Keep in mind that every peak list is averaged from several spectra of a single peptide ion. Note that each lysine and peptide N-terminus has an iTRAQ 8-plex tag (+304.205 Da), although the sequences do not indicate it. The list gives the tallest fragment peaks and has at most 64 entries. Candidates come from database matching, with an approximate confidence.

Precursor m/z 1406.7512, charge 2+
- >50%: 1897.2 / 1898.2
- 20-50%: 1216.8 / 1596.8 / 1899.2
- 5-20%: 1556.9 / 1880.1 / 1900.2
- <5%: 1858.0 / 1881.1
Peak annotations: 1216.8: y8, 1556.9: y11, 1596.8: b11, 1880.1: y14-17, 1881.1: y14-17 isotope, 1897.2: y14, 1898.2: y14 isotope
Top hit: MAFFDPSRPQDFLFISGTK (60%)

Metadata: Source species: Arabidopsis thaliana. Ion dissociation was performed by CID. Fragment masses are of low resolution, good to about 0.5 m/z.